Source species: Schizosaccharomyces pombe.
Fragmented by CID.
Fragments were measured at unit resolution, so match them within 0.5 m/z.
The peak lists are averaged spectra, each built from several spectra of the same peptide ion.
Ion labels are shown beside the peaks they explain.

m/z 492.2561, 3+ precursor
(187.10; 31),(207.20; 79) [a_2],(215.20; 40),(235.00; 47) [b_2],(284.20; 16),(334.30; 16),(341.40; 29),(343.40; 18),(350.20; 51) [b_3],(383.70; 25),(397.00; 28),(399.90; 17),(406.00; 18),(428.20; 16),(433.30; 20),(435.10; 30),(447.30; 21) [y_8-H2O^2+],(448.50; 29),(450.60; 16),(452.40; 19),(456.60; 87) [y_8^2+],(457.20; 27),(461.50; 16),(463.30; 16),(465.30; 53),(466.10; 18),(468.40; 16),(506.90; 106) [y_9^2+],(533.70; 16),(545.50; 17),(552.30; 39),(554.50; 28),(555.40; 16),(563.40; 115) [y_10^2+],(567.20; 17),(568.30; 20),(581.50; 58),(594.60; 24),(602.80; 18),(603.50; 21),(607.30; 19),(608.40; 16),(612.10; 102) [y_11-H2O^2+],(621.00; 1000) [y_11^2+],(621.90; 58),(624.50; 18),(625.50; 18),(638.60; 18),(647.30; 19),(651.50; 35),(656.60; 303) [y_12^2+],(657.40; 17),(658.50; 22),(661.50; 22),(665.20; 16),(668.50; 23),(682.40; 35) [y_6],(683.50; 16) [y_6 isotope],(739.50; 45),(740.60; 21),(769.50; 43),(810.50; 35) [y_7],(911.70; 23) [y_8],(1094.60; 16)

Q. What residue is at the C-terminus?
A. Lysine, written K.

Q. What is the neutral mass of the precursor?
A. The m/z less the proton mass (1.00728), all multiplied by 3, is 1473.746 Da.

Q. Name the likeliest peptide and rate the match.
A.
- YADLTTQDAHVIK (0.99)

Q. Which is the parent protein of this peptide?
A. Chromodomain helicase hrp3 (hrp3, O14139), residues 1023 to 1035.

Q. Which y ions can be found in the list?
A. y6, y7, y8, y9, y10, y11 and y12.

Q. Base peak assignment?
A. The signal at m/z 621.00 corresponds to y_11^2+, namely the last 11 residues (DLTTQDAHVIK), charge 2+.